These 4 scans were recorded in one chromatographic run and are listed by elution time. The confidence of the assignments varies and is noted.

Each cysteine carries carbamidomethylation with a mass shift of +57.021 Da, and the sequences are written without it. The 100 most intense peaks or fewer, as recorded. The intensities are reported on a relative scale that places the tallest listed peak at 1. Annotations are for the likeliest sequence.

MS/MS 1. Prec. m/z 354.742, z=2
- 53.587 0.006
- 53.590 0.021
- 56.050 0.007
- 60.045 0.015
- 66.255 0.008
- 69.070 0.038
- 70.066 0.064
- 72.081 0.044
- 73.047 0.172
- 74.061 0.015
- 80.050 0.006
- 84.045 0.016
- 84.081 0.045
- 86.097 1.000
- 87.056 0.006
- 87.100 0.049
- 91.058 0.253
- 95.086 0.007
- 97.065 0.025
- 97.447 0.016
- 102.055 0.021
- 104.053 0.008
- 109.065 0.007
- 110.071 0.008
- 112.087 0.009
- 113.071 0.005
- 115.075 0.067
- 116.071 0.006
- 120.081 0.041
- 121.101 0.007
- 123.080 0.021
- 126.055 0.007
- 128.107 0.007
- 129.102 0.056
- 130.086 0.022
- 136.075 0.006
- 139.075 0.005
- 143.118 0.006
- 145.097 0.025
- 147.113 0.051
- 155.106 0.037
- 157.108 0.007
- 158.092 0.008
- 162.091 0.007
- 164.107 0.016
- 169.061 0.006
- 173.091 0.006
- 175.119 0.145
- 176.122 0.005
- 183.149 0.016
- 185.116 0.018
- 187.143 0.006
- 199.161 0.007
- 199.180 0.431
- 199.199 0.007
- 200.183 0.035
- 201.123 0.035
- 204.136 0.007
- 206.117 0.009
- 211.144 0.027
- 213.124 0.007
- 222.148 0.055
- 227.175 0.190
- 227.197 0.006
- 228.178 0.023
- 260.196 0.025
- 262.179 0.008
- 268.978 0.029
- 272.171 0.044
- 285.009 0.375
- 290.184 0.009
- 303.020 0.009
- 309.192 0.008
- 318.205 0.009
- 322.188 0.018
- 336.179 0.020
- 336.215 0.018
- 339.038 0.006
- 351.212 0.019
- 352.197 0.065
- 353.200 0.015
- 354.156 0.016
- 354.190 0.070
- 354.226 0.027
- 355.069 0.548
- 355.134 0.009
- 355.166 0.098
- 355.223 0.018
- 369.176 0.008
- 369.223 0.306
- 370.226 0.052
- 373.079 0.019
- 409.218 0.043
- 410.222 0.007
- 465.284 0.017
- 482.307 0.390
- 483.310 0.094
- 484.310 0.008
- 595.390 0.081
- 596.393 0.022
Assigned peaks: none
Proposed sequence: no reliable match

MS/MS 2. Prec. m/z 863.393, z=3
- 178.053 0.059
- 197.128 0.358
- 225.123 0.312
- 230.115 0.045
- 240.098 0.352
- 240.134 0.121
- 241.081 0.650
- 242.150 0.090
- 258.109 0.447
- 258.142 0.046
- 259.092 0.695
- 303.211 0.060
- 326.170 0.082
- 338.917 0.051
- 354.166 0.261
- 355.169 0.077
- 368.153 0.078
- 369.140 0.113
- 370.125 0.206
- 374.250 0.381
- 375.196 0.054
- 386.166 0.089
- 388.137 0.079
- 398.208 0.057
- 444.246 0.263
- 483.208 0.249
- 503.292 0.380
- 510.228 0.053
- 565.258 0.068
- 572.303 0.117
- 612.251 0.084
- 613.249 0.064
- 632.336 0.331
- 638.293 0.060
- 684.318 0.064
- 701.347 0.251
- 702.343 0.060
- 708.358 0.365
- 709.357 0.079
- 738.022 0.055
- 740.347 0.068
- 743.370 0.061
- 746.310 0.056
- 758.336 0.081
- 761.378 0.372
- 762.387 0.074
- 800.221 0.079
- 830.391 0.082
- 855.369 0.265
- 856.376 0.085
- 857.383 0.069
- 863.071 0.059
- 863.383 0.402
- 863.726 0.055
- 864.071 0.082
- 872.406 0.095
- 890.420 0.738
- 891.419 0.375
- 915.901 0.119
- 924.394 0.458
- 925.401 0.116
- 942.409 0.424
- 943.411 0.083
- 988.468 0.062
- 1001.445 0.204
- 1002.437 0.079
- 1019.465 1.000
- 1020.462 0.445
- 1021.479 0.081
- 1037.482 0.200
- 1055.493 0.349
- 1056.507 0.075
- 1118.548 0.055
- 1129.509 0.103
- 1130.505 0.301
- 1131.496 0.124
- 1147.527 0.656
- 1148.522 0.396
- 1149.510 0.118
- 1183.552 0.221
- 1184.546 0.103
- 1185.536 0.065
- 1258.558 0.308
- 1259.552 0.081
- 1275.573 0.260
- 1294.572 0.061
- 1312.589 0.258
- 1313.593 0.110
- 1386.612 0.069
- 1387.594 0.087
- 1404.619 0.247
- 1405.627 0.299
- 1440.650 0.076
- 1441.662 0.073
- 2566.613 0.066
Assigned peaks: none
Proposed sequence: not identified

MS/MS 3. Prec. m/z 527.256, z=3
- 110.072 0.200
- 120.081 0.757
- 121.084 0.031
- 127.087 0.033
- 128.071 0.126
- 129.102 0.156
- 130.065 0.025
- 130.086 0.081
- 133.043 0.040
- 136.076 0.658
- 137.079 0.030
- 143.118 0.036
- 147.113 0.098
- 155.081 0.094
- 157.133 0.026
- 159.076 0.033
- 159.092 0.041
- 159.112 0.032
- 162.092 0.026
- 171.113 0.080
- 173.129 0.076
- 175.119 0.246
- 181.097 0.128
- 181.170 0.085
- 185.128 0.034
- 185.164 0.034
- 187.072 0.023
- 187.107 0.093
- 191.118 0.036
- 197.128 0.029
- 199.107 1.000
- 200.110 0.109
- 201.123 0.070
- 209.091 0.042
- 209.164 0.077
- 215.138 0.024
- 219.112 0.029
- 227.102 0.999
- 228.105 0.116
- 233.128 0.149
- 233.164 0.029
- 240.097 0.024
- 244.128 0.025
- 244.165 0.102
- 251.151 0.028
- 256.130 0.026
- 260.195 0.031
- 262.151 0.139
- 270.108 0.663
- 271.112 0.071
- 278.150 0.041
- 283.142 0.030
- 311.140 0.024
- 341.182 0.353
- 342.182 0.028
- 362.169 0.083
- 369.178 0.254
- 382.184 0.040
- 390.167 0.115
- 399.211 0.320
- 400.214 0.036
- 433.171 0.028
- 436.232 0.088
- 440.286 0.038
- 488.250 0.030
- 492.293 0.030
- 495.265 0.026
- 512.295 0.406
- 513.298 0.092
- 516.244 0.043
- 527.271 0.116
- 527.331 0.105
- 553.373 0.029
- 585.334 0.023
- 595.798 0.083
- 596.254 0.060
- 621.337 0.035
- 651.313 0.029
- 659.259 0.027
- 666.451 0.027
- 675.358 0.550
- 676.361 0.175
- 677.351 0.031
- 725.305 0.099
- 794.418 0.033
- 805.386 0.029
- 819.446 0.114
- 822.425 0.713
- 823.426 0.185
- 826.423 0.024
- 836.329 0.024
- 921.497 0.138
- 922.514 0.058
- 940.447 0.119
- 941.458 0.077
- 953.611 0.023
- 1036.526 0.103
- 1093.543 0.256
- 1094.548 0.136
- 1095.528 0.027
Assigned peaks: none
Proposed sequence: no reliable match

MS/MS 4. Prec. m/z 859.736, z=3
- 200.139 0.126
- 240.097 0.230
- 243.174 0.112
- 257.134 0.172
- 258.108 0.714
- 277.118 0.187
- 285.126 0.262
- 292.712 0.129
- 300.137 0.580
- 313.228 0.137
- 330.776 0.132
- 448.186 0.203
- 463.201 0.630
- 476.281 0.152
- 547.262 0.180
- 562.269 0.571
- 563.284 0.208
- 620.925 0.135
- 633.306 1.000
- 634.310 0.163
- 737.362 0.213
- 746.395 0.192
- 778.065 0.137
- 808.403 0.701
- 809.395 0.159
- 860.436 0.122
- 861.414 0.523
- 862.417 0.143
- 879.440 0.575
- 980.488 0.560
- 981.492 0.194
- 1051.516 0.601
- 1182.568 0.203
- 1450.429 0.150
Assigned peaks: none
Proposed sequence: not identified

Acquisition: This sample is of Mus musculus origin. The study asks whether activated Gαo directly binds effector proteins in the brain. Gαo complexes were immunopurified from mouse brain lysates pretreated with GDP or GTPγS, with control IgG immunoprecipitations as negative controls, in triplicate, and analysed by LC-MS/MS to find proteins enriched with active Gαo. Conditions of this sample: material: whole brain lysate immunoprecipitate; treatment: anti-Gαo IP, GTPγS; dose: 100 µM nucleotide; extract: gel plug in-gel tryptic digest. Enzymatic digestion was performed using trypsin. These are HCD spectra acquired on Q Exactive Plus.